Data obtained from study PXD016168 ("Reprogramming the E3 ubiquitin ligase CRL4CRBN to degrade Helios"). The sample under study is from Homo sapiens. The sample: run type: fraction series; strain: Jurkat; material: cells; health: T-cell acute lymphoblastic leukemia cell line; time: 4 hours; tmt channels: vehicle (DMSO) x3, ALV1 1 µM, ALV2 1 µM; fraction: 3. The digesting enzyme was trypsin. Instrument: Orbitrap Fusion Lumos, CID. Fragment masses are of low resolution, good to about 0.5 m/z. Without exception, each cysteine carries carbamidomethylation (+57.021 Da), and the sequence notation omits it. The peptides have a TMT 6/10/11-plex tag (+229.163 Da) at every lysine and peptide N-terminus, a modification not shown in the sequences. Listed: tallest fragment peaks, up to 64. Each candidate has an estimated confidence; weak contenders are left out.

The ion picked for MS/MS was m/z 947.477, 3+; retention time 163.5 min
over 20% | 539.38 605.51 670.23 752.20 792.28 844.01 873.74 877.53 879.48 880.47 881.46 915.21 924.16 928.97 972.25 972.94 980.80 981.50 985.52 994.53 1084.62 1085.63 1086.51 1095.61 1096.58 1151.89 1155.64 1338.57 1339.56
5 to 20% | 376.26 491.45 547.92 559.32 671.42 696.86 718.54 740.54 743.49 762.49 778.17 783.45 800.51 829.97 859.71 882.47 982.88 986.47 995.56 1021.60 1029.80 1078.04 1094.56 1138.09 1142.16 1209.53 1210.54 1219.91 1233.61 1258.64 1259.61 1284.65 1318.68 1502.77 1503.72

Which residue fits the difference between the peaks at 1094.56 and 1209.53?
The step is 114.97; aspartate (D) has residue mass 115.03 and matches it.

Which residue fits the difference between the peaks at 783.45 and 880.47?
The step is 97.02; proline (P) has residue mass 97.05 and matches it.

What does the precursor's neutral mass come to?
The calculation (m/z − 1.00728) × 3 returns 2839.409 Da.

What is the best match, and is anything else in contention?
{"QWGHNELDEPFYTNPIMYK": "very high, 99%"}

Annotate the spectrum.
y1 = 376.26, b6++ = 491.45, y2 = 539.38, b7++ = 547.92, b8++ = 605.51, y3 or b9++ = 670.23, b10++ = 718.54, y10++ = 752.20, y4 = 783.45, b11++ = 792.28, b12++ or y12++ = 873.74, y5 = 880.47, y5 13C = 881.46, b13++ = 924.16, b14++ = 980.80, b6 = 981.50, y6 = 994.53, y6 13C = 995.56, b15++ = 1029.80, b7 = 1094.56, y7 = 1095.61, y7 13C = 1096.58, b17++ = 1151.89, b8 = 1209.53, b8 13C = 1210.54, y8 = 1258.64, y8 13C = 1259.61, b9 = 1338.57, b9 13C = 1339.56, y10 = 1502.77

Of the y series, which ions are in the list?
y1, y2, y4, y5, y6, y7, y8 and y10.

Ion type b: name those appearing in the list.
b6, b7, b8, b9, b10, b11, b13, b14, b15 and b17.

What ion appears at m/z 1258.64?
m/z 1258.64 is assigned as y8, that is, the last 8 residues (YTNPIMYK), charge 1+.

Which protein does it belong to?
2-oxoadipate dehydrogenase complex component E1 (DHTKD1, Q96HY7), residues 432 to 450.